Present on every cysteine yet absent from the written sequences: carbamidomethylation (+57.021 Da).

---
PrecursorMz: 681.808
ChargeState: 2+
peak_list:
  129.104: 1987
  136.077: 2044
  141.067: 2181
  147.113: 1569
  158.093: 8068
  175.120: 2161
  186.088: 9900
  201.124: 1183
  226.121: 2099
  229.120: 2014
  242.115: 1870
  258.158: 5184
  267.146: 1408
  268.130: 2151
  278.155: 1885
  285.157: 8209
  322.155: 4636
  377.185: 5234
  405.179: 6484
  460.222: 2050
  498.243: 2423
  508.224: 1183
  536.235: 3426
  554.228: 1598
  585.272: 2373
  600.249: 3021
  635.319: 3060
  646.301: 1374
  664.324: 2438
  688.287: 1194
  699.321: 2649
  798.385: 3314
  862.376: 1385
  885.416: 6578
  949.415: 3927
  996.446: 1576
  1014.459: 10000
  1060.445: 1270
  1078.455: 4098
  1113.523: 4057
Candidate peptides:
1) NAVESYVYDM[+15.9949]R, 0.99
PTMs: oxidation on M10
Elemental formula: C58H87N15O21S
Monoisotopic mass: 1361.5922 Da
Intensity explained: 68%
Bonds covered: 8 of 10
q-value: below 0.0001
Precursor neutral mass: 1361.601 Da
Peaks accounted for:
  175.12 y1
  322.16 y2
  600.25 y4
  699.32 y5
  862.38 y6
  949.42 y7
  1078.46 y8
  186.09 b2
  285.16 b3
  258.16 y2-CH4SO
  635.32 y5-CH4SO
  798.39 y6-CH4SO
  885.42 y7-CH4SO
  1014.46 y8-CH4SO
  1060.45 y8-H2O
  1113.52 y9-CH4SO
  267.15 b3-H2O
  268.13 b3-NH3
  158.09 a2
  201.12 internal VE-CO
  229.12 internal VE
  136.08 Y immonium

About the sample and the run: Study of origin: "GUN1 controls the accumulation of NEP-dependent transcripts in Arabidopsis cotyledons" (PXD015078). Sample from Arabidopsis thaliana. Conditions of this sample: strain: Col-0; genotype: wild type; material: seedlings (cotyledons); treatment: lincomycin; time: 6 days after sowing; extract: soluble protein fraction. The peptides come from proteins digested with trypsin. MS instrument: Q Exactive.